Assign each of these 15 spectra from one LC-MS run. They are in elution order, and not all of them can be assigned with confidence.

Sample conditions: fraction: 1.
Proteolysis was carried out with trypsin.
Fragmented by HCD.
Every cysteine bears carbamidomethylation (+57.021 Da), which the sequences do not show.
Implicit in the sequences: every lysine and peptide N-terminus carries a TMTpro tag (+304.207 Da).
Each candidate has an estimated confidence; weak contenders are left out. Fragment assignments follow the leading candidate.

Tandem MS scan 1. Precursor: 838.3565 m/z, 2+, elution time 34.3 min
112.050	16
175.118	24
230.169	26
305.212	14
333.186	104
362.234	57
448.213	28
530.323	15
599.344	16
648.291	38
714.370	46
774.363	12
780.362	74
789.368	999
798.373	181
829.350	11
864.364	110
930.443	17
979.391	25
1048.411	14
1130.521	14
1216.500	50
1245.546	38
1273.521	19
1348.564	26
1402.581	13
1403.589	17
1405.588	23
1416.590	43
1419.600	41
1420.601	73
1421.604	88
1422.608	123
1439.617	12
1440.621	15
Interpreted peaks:
175.118  y1
305.212  intact tag
333.186  y3
362.234  b1
448.213  y4
530.323  b3
599.344  b4-H3PO4
648.291  y6
714.370  b5-H3PO4
789.368  precursor-H3PO4++
829.350  precursor-H2O++
864.364  y8
930.443  b7-H3PO4
979.391  y9
1048.411  y10-H3PO4
1130.521  b9-H3PO4
1216.500  y12-H3PO4
1245.546  b10-H3PO4
Rank 1: GPAS(+79.97)DSEAEDASR
Estimated confidence: 99%
Mass error: -4.4 ppm | Measured neutral mass: 1674.698 Da

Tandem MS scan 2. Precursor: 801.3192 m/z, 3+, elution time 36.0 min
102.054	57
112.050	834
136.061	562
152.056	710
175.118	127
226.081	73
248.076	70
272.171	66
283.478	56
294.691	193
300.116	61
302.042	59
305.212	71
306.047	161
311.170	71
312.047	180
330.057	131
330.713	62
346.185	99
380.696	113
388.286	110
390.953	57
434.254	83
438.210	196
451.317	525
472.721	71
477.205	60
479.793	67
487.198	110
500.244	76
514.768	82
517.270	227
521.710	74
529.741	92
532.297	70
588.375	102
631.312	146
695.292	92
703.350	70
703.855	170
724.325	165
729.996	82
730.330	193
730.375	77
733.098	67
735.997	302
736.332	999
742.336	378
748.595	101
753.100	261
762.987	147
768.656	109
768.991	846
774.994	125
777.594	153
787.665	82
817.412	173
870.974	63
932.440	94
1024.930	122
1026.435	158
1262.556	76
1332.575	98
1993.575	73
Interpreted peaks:
102.054  E immonium
175.118  y1
305.212  intact tag
346.185  b3++
380.696  b4-H3PO4++
438.210  b5-H3PO4++
487.198  b5++
500.244  y5-NH3
517.270  y5
521.710  b6-H3PO4++
631.312  y6
730.375  y7
768.656  precursor-H3PO4+++
817.412  y8
932.440  y9
1262.556  y12
Rank 1: DRDS(+79.97)DS(+79.97)NSEDSVNPSSAR
Estimated confidence: 98%
Mass error: -1.5 ppm | Measured neutral mass: 2400.936 Da

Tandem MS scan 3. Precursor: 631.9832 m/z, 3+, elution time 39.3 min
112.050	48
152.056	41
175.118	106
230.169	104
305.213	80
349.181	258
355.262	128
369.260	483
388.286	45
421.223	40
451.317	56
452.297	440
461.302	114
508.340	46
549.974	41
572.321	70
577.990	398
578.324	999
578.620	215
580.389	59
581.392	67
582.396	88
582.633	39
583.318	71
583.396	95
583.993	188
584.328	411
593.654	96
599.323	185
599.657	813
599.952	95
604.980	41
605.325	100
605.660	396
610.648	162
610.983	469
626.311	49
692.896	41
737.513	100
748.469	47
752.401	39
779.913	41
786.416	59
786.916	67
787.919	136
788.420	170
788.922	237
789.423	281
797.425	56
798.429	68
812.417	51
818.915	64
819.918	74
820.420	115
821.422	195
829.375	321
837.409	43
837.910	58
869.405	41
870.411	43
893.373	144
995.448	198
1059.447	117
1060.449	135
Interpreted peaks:
175.118  y1
305.213  intact tag
349.181  y3
369.260  b1++
452.297  b3-H3PO4++
578.324  b5++
599.323  precursor-H3PO4+++
610.648  precursor-CH4SO+++
626.311  precursor-NH3+++
737.513  b1
829.375  y8-CH4SO
893.373  y8
1059.447  y10-H3PO4
1060.449  y10-H3PO4 M+1
Rank 1: KPS(+79.97)PGM(+15.99)QDSSR
Estimated confidence: 95%
Mass error: -1.8 ppm | Measured neutral mass: 1892.928 Da

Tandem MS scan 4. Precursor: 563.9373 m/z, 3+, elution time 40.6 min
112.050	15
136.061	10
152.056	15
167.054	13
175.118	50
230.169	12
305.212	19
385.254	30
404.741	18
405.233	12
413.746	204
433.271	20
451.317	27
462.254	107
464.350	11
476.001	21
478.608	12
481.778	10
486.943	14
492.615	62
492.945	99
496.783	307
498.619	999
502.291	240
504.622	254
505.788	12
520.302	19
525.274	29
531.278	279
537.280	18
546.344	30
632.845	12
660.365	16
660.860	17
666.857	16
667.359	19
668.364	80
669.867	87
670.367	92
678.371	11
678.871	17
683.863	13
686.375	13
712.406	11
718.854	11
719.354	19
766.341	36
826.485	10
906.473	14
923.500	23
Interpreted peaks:
175.118  y1
305.212  intact tag
385.254  y3
404.741  y7-H2O++
405.233  y7-NH3++
413.746  y7++
433.271  b1
496.783  y9-H3PO4++
502.291  b2-H3PO4
531.278  precursor-H3PO4+++
712.406  y6-NH3
766.341  b4-H3PO4
826.485  y7
Rank 1: QS(+79.97)PS(+79.97)PSTRPIR
Estimated confidence: 98%
Mass error: -4.3 ppm | Measured neutral mass: 1688.790 Da

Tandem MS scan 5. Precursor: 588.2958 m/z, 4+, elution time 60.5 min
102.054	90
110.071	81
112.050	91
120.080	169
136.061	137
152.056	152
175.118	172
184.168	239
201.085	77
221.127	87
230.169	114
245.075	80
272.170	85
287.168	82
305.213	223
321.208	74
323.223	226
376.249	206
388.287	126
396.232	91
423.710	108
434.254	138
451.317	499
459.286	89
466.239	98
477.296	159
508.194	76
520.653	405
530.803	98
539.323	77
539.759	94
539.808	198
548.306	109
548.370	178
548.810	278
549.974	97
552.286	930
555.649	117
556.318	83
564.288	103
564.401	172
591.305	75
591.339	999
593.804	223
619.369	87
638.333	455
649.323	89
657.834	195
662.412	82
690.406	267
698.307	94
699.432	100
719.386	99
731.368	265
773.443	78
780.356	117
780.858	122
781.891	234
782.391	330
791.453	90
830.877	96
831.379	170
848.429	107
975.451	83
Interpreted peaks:
110.071  H immonium
120.080  F immonium
175.118  y1
305.213  intact tag
376.249  b1
459.286  b2-H2O
466.239  internal-PPRD
477.296  b2
552.286  y9++
591.339  b3
593.804  y10-H3PO4++
638.333  y5
657.834  y11-H3PO4++
662.412  a4
690.406  b4
698.307  y11-NH3++
731.368  y12-H3PO4++
773.443  b5-H2O
780.356  y12++
780.858  y12++ M+1
781.891  y13-H3PO4++
782.391  y13-H3PO4++ M+1
791.453  b5
830.877  y13++
831.379  y13++ M+1
Rank 1: ATNVTFQT(+79.97)PPRDPQTHR
Estimated confidence: 99%
Mass error: -0.4 ppm | Measured neutral mass: 2349.154 Da

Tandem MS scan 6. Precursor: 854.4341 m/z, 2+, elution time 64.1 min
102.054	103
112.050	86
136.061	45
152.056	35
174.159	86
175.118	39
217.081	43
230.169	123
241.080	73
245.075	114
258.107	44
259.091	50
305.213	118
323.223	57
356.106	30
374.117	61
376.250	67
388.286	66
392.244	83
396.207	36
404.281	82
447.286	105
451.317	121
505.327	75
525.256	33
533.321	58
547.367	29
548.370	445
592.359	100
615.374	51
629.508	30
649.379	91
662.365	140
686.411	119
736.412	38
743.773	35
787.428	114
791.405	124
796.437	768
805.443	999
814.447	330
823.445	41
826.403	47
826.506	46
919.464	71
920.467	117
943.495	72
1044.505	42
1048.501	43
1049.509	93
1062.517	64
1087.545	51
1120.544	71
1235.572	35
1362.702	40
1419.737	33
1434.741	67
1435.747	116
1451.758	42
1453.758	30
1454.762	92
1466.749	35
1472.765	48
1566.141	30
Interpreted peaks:
305.213  intact tag
392.244  b1
451.317  y1
505.327  b2
548.370  y2
592.359  b3
649.379  b4
736.412  b5
1062.517  b8-H3PO4
Rank 1: SLSGSS(+79.97)PCPK
Estimated confidence: 98%
Mass error: -1.4 ppm | Measured neutral mass: 1706.854 Da

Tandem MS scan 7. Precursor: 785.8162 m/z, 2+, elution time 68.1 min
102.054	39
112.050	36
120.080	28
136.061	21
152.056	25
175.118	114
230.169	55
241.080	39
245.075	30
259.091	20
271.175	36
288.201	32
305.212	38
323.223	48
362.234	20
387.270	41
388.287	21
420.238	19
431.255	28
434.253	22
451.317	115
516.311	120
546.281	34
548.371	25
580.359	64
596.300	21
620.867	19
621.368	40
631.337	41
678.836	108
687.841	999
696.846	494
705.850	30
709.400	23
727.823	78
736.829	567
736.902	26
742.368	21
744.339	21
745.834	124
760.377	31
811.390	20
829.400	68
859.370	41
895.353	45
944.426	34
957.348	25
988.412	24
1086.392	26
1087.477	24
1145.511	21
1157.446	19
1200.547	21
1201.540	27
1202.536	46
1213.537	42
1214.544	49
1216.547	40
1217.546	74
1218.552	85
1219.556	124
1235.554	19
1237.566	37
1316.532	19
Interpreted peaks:
102.054  E immonium
175.118  y1
271.175  y2-NH3
288.201  y2
305.212  intact tag
362.234  b1
387.270  y3
431.255  b2-H3PO4
516.311  y4
546.281  b3-H3PO4
631.337  y5
736.829  precursor-H3PO4++
742.368  y6-H2O
760.377  y6
829.400  y7-H3PO4
944.426  y8-H3PO4
957.348  b6-H3PO4
1086.392  b7-H3PO4
Rank 1: GS(+79.97)DS(+79.97)EDEVLR
Estimated confidence: 99%
Mass error: -6.8 ppm | Measured neutral mass: 1569.618 Da

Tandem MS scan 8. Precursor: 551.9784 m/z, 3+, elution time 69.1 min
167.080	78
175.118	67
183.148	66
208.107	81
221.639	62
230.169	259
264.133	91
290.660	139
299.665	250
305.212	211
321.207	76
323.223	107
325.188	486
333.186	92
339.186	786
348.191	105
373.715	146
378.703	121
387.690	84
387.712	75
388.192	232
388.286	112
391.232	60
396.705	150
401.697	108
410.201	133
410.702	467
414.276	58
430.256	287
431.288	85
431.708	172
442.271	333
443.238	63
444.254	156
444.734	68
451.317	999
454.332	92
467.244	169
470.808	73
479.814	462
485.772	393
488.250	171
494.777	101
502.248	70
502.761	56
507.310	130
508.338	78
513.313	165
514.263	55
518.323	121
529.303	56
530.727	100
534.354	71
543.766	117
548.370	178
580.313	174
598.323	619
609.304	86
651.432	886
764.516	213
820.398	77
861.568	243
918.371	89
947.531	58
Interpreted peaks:
221.639  b1++
299.665  b3-H3PO4++
305.212  intact tag
348.191  b4-H3PO4++
414.276  a1
431.288  y5++
442.271  b1
451.317  y1
470.808  y6-H2O++
479.814  y6++
502.248  b6++
529.303  b2
543.766  b7-H2O++
598.323  b3-H3PO4
651.432  y3
764.516  y4
861.568  y5
Rank 1: HSS(+79.97)PPLTVK
Estimated confidence: 98%
Mass error: -0.9 ppm | Measured neutral mass: 1652.913 Da

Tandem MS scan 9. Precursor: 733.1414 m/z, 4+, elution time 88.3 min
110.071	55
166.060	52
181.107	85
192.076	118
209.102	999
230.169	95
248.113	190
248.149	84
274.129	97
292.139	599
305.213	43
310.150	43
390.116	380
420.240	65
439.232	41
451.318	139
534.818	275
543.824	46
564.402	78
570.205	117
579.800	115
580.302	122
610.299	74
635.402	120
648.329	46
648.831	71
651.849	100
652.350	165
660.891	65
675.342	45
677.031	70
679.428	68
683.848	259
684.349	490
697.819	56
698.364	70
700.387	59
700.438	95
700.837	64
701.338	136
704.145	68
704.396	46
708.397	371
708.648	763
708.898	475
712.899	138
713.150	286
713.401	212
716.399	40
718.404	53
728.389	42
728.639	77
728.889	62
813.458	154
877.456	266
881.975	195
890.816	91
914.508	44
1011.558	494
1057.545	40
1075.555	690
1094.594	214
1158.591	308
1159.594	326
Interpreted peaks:
305.213  intact tag
420.240  b1
451.318  y1
534.818  b4-H3PO4++
564.402  y2
660.891  y9++
718.404  y10++
728.389  precursor-NH3++++
728.639  precursor-NH3++++ M+1
728.889  precursor-NH3++++ M+2
Rank 1: DKFS(+79.97)PTQDRPESSTVLK at M+2
Estimated confidence: 45%
Alternative assignments: DKFSPT(+79.97)Q(+0.98)DRPESSTVLK at M+1, probability 10%
Measured neutral mass: 2928.536 Da (M+2 peak)

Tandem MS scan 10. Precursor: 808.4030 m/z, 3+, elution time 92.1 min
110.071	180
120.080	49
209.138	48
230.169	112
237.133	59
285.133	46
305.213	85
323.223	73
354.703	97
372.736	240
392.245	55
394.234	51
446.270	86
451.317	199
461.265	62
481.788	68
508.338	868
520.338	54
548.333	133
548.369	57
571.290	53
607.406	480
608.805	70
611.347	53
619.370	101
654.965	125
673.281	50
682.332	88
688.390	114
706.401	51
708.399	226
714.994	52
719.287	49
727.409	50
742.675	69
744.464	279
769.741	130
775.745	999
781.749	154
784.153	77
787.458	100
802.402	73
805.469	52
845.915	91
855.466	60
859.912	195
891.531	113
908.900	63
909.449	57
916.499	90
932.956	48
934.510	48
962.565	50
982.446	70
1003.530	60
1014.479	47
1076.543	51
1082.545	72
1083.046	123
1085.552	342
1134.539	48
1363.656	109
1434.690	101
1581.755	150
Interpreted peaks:
110.071  H immonium
120.080  F immonium
209.138  internal-HV-CO
237.133  internal-HV
285.133  internal-FH
305.213  intact tag
372.736  y4++
392.245  b1
446.270  y5++
451.317  y1
481.788  y6++
508.338  y2
520.338  a3
548.333  b3
607.406  y3
619.370  b4
688.390  b5-H2O
706.401  b5
744.464  y4
775.745  precursor-H3PO4+++
787.458  b6-H2O
802.402  precursor-H2O+++
805.469  b6
859.912  b15-H3PO4++
891.531  y5
908.900  b15++
909.449  b16-H3PO4++
916.499  b7-H2O
934.510  b7
962.565  y6
1003.530  b8-H3PO4
1363.656  b12-H3PO4
1434.690  b13-H3PO4
1581.755  b14-H3PO4
Rank 1: SGVASVES(+79.97)SSGEAFHVGK
Estimated confidence: 45%
Alternative assignments: SGVASVESS(+79.97)SGEAFHVGK, probability 25%; SGVASVESSS(+79.97)GEAFHVGK, probability 20%
Measured neutral mass: 2422.187 Da

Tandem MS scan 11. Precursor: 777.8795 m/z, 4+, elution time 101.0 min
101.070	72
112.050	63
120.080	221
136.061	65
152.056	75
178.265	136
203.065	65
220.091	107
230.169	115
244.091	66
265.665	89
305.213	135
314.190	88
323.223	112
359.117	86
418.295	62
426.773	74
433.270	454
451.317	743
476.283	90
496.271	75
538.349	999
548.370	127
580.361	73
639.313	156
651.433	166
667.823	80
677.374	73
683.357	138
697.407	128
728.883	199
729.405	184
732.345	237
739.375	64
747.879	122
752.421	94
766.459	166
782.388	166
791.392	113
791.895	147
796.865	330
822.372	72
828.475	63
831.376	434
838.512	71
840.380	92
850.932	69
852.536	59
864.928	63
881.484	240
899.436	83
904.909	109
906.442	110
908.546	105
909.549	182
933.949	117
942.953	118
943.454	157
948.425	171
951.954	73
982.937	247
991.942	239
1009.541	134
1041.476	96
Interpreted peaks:
101.070  Q immonium
120.080  F immonium
244.091  internal-QD
305.213  intact tag
359.117  internal-QDD
426.773  b2++
451.317  y1
496.271  y6-H2O++
538.349  y2
639.313  b5++
651.433  y3
667.823  b6++
683.357  b7-H3PO4++
732.345  b7++
747.879  b8-H3PO4++
766.459  y4
791.392  b9-H3PO4++
791.895  b9-H3PO4++ M+1
796.865  b8++
831.376  b9-H2O++
840.380  b9++
852.536  b2
864.928  b10-H3PO4++
881.484  y5
904.909  b10-H2O++
948.425  b11-H2O++
951.954  b12-H3PO4++
991.942  b12-H2O++
1009.541  y6
1041.476  b13-H2O++
Rank 1: KDS(+79.97)EEGEESFSSVQDDLSK
Estimated confidence: 95%
Mass error: -3.7 ppm | Measured neutral mass: 3107.489 Da

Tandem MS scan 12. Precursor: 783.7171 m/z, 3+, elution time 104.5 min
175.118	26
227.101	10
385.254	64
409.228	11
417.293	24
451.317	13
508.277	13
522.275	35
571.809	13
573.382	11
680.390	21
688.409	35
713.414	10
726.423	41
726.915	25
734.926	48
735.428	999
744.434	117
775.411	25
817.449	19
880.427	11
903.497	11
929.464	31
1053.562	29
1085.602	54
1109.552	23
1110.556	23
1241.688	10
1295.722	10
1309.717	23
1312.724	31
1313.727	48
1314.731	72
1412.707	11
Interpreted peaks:
175.118  y1
409.228  b4++
522.275  b6++
571.809  b7++
680.390  b3
817.449  b4
929.464  y9
1109.552  y11-H3PO4
1110.556  y11-H3PO4 M+1
Rank 1: LFDHPEVPT(+79.97)PPESASVSR
Estimated confidence: 85%
Mass error: -3.4 ppm | Measured neutral mass: 2348.129 Da

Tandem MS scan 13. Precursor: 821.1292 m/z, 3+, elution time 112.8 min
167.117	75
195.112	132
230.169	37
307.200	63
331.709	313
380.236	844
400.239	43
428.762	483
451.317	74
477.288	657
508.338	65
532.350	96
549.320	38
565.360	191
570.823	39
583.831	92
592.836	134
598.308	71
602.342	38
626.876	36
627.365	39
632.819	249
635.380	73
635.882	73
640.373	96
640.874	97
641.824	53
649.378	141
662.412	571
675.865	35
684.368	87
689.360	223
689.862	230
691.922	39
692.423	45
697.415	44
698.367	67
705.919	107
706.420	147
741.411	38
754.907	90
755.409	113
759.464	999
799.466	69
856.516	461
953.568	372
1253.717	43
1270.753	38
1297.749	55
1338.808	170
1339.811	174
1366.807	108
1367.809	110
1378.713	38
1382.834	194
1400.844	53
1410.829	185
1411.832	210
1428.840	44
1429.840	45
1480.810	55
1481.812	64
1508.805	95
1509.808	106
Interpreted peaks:
167.117  internal-PP-CO
195.112  internal-PP
331.709  y4++
380.236  y5++
400.239  b5-H3PO4++
428.762  y6++
451.317  y1
477.288  y7++
508.338  y2
532.350  b2
549.320  b9-H3PO4++
565.360  y3
592.836  b10-H3PO4++
598.308  b9++
632.819  b10-H2O++
641.824  b10++
649.378  b11-H3PO4++
662.412  y4
689.360  b11-H2O++
689.862  b11-H2O++ M+1
698.367  b11++
705.919  b12-H3PO4++
706.420  b12-H3PO4++ M+1
754.907  b12++
755.409  b12++ M+1
759.464  y5
799.466  b5-H3PO4
856.516  y6
953.568  y7
1297.749  b11-H3PO4
1410.829  b12-H3PO4
1411.832  b12-H3PO4 M+1
1480.810  a12
1481.812  a12 M+1
1508.805  b12
1509.808  b12 M+1
Rank 1: ARPTS(+79.97)AGGLSLLPPPPGGK
Estimated confidence: 80%
Alternative assignments: ARPT(+79.97)SAGGLSLLPPPPGGK, probability 15%
Measured neutral mass: 2460.366 Da

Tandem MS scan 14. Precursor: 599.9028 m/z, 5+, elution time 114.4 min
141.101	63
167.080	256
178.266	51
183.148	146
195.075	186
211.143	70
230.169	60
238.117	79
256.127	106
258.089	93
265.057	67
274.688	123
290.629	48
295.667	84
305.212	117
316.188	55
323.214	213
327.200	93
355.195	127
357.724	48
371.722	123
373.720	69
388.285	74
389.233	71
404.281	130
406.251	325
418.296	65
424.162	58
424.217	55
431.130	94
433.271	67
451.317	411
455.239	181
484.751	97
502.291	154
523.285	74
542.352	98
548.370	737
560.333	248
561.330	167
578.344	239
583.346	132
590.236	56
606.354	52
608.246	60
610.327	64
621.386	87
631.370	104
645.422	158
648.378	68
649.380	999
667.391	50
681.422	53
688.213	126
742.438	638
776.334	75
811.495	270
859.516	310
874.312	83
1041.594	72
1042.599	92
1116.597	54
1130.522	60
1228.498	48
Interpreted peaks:
183.148  internal-PI-CO
211.143  internal-PI
238.117  internal-SAP-H2O
256.127  internal-SAP
258.089  internal-PC
265.057  internal-PS(+79.97)
274.688  y2++
305.212  intact tag
323.214  y3++
355.195  internal-PSAV
357.724  y4-H3PO4++
404.281  b1
406.251  y5-H3PO4++
424.217  internal-PAPSA
451.317  y1
455.239  y5++
523.285  internal-PAPSAV
548.370  y2
560.333  b3-H2O
578.344  b3
583.346  y9-H3PO4++
621.386  a4
631.370  b4-H2O
645.422  y3
649.380  b4
667.391  y11-H3PO4++
811.495  y5-H3PO4
859.516  b6
1116.597  b8
Rank 1: VSSAPIPCPSPS(+79.97)PAPSAVPS(+79.97)PPK
Estimated confidence: 50%
Alternative assignments: VSSAPIPCPS(+79.97)PSPAPSAVPS(+79.97)PPK, probability 45%
Measured neutral mass: 2994.478 Da

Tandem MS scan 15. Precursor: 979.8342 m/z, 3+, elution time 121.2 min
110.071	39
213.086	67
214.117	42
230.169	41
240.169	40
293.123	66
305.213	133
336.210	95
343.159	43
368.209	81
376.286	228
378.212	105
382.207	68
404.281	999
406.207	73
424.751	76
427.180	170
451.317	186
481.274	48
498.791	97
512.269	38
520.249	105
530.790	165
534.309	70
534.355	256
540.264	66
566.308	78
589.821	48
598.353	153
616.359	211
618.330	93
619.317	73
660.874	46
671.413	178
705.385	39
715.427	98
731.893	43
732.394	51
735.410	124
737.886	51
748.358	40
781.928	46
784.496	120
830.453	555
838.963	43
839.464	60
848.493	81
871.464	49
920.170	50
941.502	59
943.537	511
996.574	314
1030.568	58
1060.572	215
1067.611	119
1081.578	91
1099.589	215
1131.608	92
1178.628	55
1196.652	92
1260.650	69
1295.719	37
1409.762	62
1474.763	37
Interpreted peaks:
110.071  H immonium
213.086  internal-PD
214.117  internal-NV
305.213  intact tag
336.210  y3-CH4SO++
343.159  internal-NVE
368.209  y3++
376.286  a1
382.207  internal-PGIN
404.281  b1
424.751  y4++
427.180  internal-PDVD
451.317  y1
481.274  internal-PGINV
498.791  y6-CH4SO++
530.790  y6++
534.309  y7-CH4SO++
534.355  y2-CH4SO
540.264  internal-PDVDI
566.308  y7++
598.353  y2
616.359  b3
671.413  y3-CH4SO
715.427  b4
735.410  y3
784.496  y4-CH4SO
830.453  b5
848.493  y4
943.537  b6
996.574  y6-CH4SO
1030.568  b7
1060.572  y6
1067.611  y7-CH4SO
1099.589  b8-H3PO4
1131.608  y7
1196.652  b9-H3PO4
1260.650  y8
1295.719  y9-CH4SO
1409.762  y10-CH4SO
Rank 1: VPDVDISS(+79.97)PGINVEAPDIHM(+15.99)K
Estimated confidence: 98%
Mass error: -1.5 ppm | Measured neutral mass: 2936.481 Da